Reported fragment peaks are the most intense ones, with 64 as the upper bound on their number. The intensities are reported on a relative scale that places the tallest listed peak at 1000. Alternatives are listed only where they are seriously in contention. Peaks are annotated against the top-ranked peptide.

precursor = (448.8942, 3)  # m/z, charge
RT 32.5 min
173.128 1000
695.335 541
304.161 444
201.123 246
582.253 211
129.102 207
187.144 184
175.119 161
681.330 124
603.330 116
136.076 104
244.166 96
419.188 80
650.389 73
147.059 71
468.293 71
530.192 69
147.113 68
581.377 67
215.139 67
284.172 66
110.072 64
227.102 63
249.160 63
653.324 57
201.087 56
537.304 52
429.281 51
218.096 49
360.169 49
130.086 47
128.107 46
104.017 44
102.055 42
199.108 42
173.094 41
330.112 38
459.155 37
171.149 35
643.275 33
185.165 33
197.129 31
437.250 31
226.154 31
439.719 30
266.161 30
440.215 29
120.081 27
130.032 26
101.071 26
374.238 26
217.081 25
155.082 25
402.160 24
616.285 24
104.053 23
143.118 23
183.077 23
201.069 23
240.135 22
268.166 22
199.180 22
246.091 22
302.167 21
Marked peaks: 147.113 y1; 244.166 y2; 429.281 y4; 603.330 y5; 302.167 y5++; 643.275 b6; 129.102 y1-H2O; 130.086 y1-NH3; 226.154 y2-H2O; 102.055 immonium E
Peptide: LPECEAVC[Propionamide]GKPK
Assignment confidence: toss-up, 40%
Alternatives: none of these - toss-up, 60%

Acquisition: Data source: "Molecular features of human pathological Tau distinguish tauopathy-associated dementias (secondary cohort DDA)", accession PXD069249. Sample source (organism): Homo sapiens. Conditions of this sample: material: brain tissue, Brodmann area 39; extract: sarkosyl-insoluble fraction; clinical group: progressive supranuclear palsy. Digestion of the proteins employed trypsin. MS/MS on Q Exactive HF, fragmentation by HCD.